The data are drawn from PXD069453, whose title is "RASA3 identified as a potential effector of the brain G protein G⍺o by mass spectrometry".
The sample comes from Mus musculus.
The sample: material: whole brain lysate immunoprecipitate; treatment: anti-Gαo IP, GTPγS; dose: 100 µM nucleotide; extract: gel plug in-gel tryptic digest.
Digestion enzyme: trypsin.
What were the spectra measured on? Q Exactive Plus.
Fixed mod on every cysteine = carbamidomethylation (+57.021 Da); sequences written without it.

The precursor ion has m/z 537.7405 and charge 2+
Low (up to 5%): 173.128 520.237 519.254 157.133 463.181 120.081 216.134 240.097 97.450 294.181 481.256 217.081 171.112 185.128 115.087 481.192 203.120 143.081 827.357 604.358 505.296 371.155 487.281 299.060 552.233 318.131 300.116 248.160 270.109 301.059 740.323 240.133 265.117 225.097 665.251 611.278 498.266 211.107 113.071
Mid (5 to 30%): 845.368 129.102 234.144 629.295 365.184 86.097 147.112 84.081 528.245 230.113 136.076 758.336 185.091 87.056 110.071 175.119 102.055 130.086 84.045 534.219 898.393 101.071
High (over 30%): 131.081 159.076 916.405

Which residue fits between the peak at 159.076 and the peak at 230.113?
The two peaks differ by 71.037; this matches alanine (A), residue mass 71.037.

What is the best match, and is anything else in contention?
SAASETYMSK 99%

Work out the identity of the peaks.
  84.05 immonium E-18
  84.08 immonium K-17
  102.06 immonium E
  115.09 int AA-28
  129.10 y1-18
  130.09 y1-17
  131.08 a2
  136.08 immonium Y
  143.08 int AA
  147.11 y1
  159.08 b2
  216.13 y2-18
  217.08 int SE
  230.11 b3
  234.14 y2
  265.12 int TY
  300.12 int SET-18
  318.13 int SET
  365.18 y3
  371.16 y6-17^2
  481.19 int SETY
  528.25 y4
  629.30 y5
  740.32 y6-18
  758.34 y6
  827.36 y7-18
  845.37 y7
  898.39 y8-18
  916.41 y8

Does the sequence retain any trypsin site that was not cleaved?
No missed sites.

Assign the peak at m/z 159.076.
mz=159.076; ion=b2; description=the first 2 residues (SA), charge 1+